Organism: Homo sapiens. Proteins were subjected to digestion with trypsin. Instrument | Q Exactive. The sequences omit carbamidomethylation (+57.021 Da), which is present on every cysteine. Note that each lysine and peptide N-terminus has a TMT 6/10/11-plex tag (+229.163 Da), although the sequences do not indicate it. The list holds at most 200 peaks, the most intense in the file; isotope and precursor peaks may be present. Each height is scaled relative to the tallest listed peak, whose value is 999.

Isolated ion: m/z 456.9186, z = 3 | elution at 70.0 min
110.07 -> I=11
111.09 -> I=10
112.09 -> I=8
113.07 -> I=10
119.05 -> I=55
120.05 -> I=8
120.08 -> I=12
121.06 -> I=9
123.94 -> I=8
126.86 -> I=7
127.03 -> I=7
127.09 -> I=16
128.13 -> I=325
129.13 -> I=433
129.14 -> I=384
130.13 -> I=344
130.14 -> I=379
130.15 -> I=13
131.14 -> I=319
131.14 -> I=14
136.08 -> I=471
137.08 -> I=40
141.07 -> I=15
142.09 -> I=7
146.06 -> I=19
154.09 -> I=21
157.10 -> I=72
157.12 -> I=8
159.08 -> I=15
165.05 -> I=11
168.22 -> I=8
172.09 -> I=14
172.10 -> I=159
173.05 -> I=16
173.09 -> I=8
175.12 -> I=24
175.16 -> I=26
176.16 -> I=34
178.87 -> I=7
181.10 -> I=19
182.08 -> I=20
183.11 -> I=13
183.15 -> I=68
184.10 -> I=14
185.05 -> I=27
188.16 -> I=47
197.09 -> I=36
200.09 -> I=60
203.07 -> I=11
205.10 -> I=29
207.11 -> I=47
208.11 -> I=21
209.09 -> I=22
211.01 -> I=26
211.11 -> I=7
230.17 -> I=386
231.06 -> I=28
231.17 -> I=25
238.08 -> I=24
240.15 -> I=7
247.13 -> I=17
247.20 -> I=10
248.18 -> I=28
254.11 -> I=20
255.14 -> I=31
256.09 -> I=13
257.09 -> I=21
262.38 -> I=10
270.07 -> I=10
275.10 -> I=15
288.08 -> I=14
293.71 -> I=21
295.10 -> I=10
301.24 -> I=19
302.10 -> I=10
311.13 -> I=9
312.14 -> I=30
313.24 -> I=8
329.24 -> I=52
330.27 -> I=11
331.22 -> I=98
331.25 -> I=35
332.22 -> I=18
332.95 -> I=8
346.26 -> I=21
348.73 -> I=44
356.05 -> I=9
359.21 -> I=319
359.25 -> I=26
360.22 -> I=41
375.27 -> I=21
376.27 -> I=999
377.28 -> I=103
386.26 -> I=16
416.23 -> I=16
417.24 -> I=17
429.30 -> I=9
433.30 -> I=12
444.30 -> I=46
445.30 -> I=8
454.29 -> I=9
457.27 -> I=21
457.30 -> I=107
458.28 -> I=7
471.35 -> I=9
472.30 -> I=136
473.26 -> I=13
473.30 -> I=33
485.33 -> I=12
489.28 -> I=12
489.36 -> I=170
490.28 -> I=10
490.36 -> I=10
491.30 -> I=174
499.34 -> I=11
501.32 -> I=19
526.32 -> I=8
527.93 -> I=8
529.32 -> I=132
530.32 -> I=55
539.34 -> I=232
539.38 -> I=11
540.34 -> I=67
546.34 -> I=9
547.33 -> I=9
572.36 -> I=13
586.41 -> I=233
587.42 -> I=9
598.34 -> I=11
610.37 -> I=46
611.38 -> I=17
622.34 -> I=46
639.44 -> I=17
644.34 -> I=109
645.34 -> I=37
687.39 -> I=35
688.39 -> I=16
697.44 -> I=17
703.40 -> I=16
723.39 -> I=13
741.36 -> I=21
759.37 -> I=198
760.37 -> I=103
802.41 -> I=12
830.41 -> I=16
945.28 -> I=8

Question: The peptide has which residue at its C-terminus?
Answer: K = lysine.

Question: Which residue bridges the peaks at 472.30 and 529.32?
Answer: They sit 57.02 apart, and that matches glycine (G) (residue mass 57.02).

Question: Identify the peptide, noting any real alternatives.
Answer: ELGN(deam)DAYK (99%)

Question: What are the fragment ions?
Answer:
reporter: 128.13
reporter: 129.13
reporter: 129.14
reporter: 130.13
reporter: 130.14
reporter: 130.15
reporter: 131.14
reporter: 131.14
immonium Y: 136.08
immonium Y 13C: 137.08
int. GN(deam): 173.05
int. N(deam)D-CO: 203.07
intact tag: 230.17
int. N(deam)D: 231.06
intact tag 13C: 231.17
int. GN(deam)D: 288.08
int. N(deam)DA: 302.10
a1: 331.22
a1 13C: 332.22
b1: 359.21
y1-NH3: 359.25
b1 13C: 360.22
y1: 376.27
y1 13C: 377.28
a2: 444.30
a2 13C: 445.30
b2-H2O: 454.29
b2: 472.30
b2 13C: 473.30
a3: 501.32
b3: 529.32
b3 13C: 530.32
y2: 539.34
y2 13C: 540.34
y3: 610.37
y3 13C: 611.38
b4: 644.34
b4 13C: 645.34
b5-H2O: 741.36
b5: 759.37
b5 13C: 760.37
a6: 802.41
b6: 830.41

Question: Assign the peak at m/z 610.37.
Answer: Peak at m/z 610.37, assigned y3: the last 3 residues (AYK), charge 1+.

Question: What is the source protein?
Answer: Stress-induced-phosphoprotein 1 (STIP1, P31948), residues 230 to 237.

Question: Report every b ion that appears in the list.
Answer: b1, b2, b3, b4, b5 and b6.

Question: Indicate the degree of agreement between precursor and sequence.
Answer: We calculate m/z 456.9186, so the error is +0.1 ppm.